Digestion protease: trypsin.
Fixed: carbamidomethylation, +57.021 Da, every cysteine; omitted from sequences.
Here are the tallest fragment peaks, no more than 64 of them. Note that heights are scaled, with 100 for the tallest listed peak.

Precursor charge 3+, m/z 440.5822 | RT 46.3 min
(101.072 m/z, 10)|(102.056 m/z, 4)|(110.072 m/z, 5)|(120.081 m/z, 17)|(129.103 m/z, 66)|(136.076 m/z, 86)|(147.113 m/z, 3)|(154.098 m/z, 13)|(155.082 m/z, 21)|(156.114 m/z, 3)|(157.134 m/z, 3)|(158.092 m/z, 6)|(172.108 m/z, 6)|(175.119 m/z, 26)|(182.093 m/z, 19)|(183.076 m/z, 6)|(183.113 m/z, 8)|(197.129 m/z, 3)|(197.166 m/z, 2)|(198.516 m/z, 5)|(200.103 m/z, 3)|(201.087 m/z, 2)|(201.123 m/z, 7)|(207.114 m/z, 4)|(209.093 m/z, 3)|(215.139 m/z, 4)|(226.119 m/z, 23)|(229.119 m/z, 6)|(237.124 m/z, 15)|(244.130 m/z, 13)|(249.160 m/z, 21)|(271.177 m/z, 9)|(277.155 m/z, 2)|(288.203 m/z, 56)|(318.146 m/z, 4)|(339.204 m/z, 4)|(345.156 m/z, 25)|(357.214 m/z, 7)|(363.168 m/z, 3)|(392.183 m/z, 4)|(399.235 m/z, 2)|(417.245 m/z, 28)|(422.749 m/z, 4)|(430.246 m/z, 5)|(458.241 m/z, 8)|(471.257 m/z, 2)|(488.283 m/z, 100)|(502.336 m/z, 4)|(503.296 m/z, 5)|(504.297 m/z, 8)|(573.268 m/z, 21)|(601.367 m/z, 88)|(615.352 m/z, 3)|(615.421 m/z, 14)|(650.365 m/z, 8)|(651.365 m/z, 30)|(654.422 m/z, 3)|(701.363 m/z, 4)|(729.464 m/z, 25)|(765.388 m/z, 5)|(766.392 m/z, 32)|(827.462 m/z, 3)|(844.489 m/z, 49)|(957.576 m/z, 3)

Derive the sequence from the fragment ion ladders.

Precursor neutral mass is 1318.725 Da (m/z 440.5822, charge state 3+).

The y-ion series, read from the C-terminus, with a start of 19.018 (water plus a proton):
y1 175.119: +156.101 = R
y2 288.203: +113.084 = L/I
y3 417.245: +129.042 = E
y4 488.283: +71.038 = A
y5 601.367: +113.084 = L/I
y6 729.464: +128.097 = K
y7 844.489: +115.025 = D
y8 957.576: +113.087 = L/I
MH+ - last y ion: 362.16 = a gap (residues unknown)

b ladder, read from the N-terminal end, beginning with a proton (1.007):
b2 200.103: +199.096 = tentatively A + Q, order unknown
b3 363.168: +163.065 = Y

These singly charged ions give only part of the sequence: [gap 199.096]YLDKLAELR. Leu and Ile weigh the same, so both are written L.

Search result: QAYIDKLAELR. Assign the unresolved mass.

Gap 199.096 -> QA (199.096)
Whole peptide: calculated 1318.725 Da, measured 1318.725.

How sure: confident
Fragment assignments:
101.072: a_1
102.056: Imm-E
136.076: Imm-Y
158.092: y_1-NH3
172.108: a_2
175.119: y_1
182.093: b_2-H2O
183.076: b_2-NH3
200.103: b_2
201.087: internal AE
201.123: internal ID-CO
229.119: internal ID
244.130: internal DK
249.160: internal YI-CO
271.177: y_2-NH3
277.155: internal YI
288.203: y_2
345.156: b_3-H2O
357.214: internal IDK
363.168: b_3
392.183: internal YID
399.235: y_3-H2O
417.245: y_3
422.749: y_7²⁺
458.241: b_4-H2O
471.257: y_4-NH3
488.283: y_4
573.268: b_5-H2O
601.367: y_5
701.363: b_6-H2O
729.464: y_6
827.462: y_7-NH3
844.489: y_7
957.576: y_8